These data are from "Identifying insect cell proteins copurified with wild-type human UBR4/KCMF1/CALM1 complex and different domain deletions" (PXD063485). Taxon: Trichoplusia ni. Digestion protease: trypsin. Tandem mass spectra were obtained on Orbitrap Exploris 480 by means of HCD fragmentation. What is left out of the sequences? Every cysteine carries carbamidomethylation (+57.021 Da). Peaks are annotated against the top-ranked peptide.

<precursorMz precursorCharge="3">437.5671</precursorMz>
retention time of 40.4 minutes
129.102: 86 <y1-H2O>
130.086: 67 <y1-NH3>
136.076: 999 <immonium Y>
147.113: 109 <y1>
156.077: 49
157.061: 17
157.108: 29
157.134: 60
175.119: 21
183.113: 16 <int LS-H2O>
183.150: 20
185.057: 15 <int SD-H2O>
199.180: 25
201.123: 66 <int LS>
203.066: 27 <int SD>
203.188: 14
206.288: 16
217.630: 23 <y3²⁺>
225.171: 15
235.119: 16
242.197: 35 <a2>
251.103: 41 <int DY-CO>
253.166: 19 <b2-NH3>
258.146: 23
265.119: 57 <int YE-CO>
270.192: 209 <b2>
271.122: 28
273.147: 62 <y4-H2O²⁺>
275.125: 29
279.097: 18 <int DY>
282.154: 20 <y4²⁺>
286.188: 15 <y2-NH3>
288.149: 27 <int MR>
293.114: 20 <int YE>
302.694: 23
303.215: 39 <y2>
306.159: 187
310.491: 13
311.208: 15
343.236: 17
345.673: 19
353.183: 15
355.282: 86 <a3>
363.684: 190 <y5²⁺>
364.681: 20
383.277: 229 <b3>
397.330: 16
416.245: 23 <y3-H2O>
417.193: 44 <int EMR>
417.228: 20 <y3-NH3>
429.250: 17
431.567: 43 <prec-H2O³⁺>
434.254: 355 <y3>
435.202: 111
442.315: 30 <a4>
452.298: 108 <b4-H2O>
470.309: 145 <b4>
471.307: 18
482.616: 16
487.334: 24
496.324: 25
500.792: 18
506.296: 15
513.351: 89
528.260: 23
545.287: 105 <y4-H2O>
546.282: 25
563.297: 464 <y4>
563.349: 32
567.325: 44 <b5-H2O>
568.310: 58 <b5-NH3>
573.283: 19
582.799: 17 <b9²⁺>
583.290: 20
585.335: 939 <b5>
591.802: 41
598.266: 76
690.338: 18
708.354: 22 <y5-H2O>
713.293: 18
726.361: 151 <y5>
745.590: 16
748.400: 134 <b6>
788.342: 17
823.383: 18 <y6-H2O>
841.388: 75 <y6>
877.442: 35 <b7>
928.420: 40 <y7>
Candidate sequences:
1. RLLSDYEMRK (confidence 99%)
Mods: none | Elemental formula: C56H95N17O17S | Precursor mass error: -1.4 ppm | Intensity explained: 80% | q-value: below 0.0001 | From protein: CCR4-NOT transcription complex subunit 1 (LOC113504324, A0A7E5WNX7) | Protein's organism: Trichoplusia ni | Observed mass: 1309.679 Da